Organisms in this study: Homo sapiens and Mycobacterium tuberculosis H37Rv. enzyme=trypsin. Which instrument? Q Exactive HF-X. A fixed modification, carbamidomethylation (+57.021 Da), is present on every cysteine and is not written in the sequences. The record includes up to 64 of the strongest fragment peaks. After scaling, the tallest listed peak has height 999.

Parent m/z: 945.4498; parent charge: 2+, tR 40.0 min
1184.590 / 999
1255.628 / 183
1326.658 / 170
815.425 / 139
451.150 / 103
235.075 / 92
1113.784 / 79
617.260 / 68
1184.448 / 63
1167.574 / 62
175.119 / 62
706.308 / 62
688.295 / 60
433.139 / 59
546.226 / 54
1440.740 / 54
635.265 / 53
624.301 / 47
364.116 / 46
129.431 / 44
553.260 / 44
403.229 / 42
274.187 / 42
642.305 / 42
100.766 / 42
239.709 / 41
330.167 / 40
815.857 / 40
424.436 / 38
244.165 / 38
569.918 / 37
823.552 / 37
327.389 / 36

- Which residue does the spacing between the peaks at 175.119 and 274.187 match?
  Gap 99.068: valine (V), residue mass 99.068.

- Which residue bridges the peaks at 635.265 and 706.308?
  The distance between the peaks is 71.043, which fits the residue mass of alanine (A), 71.037.

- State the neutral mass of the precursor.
  1888.885 Da. Working: subtract the proton mass 1.00728 from the m/z, then multiply by 2.

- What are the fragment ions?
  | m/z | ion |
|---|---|
| 175.119 | y(1) |
| 235.075 | b(2) |
| 274.187 | y(2) |
| 330.167 | int SEL |
| 364.116 | int M(ox)SE |
| 403.229 | y(3) |
| 433.139 | b(4)-H2O |
| 451.150 | b(4) |
| 546.226 | b(5)-H2O |
| 617.260 | b(6)-H2O |
| 635.265 | b(6) |
| 642.305 | b(7)-CH4SO |
| 688.295 | b(7)-H2O |
| 706.308 | b(7) |
| 815.425 | y(7) |
| 1167.574 | y(11)-NH3 |
| 1184.590 | y(11) |
| 1255.628 | y(12) |
| 1326.658 | y(13) |

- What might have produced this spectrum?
  SM(ox)SELAAPGNTPSLDEVR (confidence 98%)

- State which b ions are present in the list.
  b2, b4, b6 and b7.